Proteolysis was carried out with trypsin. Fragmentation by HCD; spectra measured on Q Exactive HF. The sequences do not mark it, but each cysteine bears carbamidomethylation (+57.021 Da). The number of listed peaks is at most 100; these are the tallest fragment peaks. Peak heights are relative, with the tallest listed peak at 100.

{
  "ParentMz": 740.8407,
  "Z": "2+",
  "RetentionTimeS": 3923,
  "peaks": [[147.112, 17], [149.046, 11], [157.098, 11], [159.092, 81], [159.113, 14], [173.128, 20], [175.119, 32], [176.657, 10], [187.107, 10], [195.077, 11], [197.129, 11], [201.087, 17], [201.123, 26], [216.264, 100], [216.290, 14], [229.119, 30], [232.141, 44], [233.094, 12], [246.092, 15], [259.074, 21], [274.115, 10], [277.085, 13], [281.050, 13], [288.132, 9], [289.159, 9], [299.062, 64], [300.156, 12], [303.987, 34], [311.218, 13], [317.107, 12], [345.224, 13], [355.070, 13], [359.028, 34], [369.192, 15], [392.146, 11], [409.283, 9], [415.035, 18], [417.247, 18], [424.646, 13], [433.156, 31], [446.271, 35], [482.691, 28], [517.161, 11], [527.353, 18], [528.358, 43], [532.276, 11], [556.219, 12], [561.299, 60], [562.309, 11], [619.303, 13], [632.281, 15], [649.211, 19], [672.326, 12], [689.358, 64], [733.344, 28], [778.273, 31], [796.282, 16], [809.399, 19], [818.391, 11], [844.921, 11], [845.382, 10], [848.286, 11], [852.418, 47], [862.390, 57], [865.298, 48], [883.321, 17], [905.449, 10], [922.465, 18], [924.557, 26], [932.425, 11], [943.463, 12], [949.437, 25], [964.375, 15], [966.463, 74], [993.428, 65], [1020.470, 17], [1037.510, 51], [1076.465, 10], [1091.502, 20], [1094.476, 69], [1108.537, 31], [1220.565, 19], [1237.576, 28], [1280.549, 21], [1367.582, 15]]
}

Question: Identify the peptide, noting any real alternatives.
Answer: ISWTMENSDLER - very strong

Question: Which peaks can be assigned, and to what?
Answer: 159.092 immonium W, 173.128 a2+, 175.119 y1+, 201.123 b2+, 317.107 int. NSD, 369.192 b3-H2O+, 417.247 y3+, 532.276 y4+, 632.281 y10-NH3++, 733.344 y6+, 862.390 b7+, 993.428 y8+, 1076.465 y9-H2O+, 1094.476 y9+, 1280.549 y10+, 1367.582 y11+
Likely co-fragmented peptide: EM[Oxidation]EENFSVEAANYQDTIGR [z=3] - 232.141 y2+, 277.085 b2+, 345.224 y3+, 446.271 y4+, 561.299 y5+, 649.211 b5+, 689.358 y6+, 796.282 b6+, 852.418 y7+, 966.463 y8+, 1108.537 y10+, 1237.576 y11+